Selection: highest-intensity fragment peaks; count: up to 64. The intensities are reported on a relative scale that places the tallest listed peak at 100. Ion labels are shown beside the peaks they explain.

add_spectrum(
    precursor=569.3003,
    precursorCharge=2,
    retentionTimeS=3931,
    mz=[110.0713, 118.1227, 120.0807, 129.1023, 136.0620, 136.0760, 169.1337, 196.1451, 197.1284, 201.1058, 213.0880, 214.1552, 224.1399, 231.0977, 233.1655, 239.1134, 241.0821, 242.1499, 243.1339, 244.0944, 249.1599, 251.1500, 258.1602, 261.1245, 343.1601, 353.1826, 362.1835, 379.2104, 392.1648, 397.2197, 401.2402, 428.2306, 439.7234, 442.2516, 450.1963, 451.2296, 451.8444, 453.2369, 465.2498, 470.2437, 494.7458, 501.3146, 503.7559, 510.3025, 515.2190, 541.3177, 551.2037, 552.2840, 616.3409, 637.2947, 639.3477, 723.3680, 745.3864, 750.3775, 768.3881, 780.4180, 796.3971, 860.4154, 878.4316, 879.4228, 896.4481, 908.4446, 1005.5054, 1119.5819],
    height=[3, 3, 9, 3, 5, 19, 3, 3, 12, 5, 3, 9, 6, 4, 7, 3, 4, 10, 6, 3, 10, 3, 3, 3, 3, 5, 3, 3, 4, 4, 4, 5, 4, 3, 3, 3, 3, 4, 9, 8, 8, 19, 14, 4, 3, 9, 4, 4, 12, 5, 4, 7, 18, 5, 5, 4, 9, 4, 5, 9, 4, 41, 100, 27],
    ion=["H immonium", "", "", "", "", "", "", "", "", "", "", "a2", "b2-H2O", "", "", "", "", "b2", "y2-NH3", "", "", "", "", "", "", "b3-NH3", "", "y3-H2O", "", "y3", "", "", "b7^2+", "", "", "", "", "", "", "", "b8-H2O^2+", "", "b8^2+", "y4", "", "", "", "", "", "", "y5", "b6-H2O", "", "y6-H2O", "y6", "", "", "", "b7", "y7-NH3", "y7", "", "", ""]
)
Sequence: QLQEELHQL - 99%
Chemical formula: C49H80N14O17
Calculated monoisotopic mass: 1136.5826 Da
Mass error: +3.0 ppm
Matched intensity: 21%
Cleavages seen: 7 of 8
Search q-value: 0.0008
From protein: Thyroid receptor-interacting protein 11 (TRIP11, Q15643)
Position in protein: 1241-1249
Observed mass: 1136.586 Da

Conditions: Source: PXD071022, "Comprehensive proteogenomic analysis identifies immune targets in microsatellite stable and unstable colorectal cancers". Sample: Homo sapiens. Recorded for this sample: material: primary tumor tissue (rectum); clinical group: rectum adenocarcinoma; extract: HLA class I peptides (W6/32 immunoprecipitation). A protease was not used on the sample before the peptides were measured. Run on Orbitrap Ascend.